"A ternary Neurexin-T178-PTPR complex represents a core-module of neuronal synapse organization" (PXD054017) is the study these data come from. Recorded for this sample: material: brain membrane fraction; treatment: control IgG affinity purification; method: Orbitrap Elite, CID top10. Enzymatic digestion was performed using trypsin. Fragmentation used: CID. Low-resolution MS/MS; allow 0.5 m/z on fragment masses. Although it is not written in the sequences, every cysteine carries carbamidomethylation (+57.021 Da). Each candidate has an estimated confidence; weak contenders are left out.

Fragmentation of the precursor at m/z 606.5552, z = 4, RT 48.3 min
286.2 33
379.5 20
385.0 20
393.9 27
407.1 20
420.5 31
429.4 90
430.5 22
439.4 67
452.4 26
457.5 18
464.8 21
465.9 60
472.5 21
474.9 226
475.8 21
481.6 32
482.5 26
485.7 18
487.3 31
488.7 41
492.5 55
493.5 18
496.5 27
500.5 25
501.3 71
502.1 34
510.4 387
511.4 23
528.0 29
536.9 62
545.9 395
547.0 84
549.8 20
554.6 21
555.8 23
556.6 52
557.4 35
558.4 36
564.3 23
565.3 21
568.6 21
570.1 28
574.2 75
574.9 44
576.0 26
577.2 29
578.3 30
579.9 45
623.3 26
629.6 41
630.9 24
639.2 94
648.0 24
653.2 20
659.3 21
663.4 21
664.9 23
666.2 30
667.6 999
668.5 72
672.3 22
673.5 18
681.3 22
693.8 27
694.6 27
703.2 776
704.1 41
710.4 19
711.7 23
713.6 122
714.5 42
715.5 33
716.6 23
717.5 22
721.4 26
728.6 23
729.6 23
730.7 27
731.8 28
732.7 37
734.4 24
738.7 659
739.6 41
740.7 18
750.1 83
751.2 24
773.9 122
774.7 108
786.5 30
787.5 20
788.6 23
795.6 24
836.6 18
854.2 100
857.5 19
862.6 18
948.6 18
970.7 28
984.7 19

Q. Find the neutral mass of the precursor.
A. The calculation (m/z − 1.00728) × 4 returns 2422.192 Da.

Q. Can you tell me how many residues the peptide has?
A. It has 24 residues.

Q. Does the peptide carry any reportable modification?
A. Modifications to report: none.

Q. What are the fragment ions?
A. y(13)++ = 639.2, y(14)++ = 667.6, y(16)++ = 738.7, y(17)++ = 773.9, y(18)++ = 854.2, y(22)+++ = 713.6, b(2) = 286.2, b(8)++ = 474.9, b(9)++ = 510.4, b(10)++ = 545.9, y(15)++ or b(21)+++ = 703.2

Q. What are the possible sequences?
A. ERPSSCCAAAGALLQHASPAALGK
Confidence: 99%

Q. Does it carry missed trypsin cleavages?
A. No missed cleavages.

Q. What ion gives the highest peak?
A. m/z 667.6 corresponds to y(14)++, i.e. the last 14 residues (GALLQHASPAALGK), charge 2+.

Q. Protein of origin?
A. IQ motif and SEC7 domain-containing protein 3 (Iqsec3, Q3TES0, Mus musculus), residues 149 to 172 (other genes whose proteins hold it: 1).

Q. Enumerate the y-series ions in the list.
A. y13, y14, y16, y17, y18 and y22.